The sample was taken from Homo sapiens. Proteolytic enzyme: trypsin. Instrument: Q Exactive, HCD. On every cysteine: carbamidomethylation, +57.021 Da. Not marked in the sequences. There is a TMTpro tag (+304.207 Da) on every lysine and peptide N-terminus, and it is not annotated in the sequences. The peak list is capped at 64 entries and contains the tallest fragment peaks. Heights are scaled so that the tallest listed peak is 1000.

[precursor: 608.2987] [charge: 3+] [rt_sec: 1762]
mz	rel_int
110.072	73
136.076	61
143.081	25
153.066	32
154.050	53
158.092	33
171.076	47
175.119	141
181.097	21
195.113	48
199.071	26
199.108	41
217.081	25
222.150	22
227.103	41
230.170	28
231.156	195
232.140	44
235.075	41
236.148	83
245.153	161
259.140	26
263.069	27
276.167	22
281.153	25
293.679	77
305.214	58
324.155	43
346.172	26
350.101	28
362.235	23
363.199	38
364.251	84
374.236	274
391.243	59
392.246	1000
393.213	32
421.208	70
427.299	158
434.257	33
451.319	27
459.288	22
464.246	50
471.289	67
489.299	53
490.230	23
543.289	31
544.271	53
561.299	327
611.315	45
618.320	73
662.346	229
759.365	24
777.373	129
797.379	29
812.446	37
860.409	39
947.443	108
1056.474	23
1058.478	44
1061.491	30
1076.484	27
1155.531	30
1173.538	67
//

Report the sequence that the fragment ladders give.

Precursor at m/z 608.2987 and 3+, hence neutral mass 1821.874 Da.

y series (read from the C-terminus; start 19.018, water plus a proton):
y1 175.119: +156.101 = R
y2 276.167: +101.048 = T
y3 363.199: +87.032 = S
y4 464.246: +101.047 = T
y5 561.299: +97.053 = P
y6 662.346: +101.047 = T
y7 777.373: +115.027 = D
Last y -> MH+ (whole peptide): 1045.51 = residues left unassigned

Starting from a proton (1.007), the b series reads from the N-terminus:
b1 392.246: +391.239 = S with the terminal +304.21
b2 489.299: +97.053 = P
b? 812.446: +323.147 = a gap (could be H + W, in either order)

Given the precursor mass, the b ion at 812.446 and the y ion at 777.373 break bonds that are 234.07 apart: a gap (could be M(+15.99) + S, in either order)

These steps get as far as SP[gap 323.147][gap 234.07]DTPTSTR, leaving the gaps open.

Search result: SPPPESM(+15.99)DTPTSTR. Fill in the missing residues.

PPE weighs 323.148, for the gap of 323.147.
SM(+15.99) weighs 234.067, for the gap of 234.07.
Calculated mass 1821.874 Da; observed 1821.874 Da.

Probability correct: 99%
Fragment matches: 175.119 (y_1+); 276.167 (y_2+); 363.199 (y_3+); 464.246 (y_4+); 561.299 (y_5+); 281.153 (y_5++); 662.346 (y_6+); 777.373 (y_7+); 392.246 (b_1+); 489.299 (b_2+); 812.446 (b_5+); 158.092 (y_1-NH3+); 259.140 (y_2-NH3+); 346.172 (y_3-NH3+); 543.289 (y_5-H2O+); 544.271 (y_5-NH3+); 759.365 (y_7-H2O+); 860.409 (y_8-CH4SO+); 947.443 (y_9-CH4SO+); 1076.484 (y_10-CH4SO+); 1173.538 (y_11-CH4SO+); 471.289 (b_2-H2O+); 364.251 (a_1+); 181.097 (internal TP-H2O); 195.113 (internal PP); 199.071 (internal ES-H2O); 199.108 (internal TP); 217.081 (internal ES); 227.103 (internal PE); 235.075 (internal SM(+15.99)); 263.069 (internal M(+15.99)D); 324.155 (internal PPE); 350.101 (internal SM(+15.99)D); 421.208 (internal PPPE); 305.214 (cleaved tag)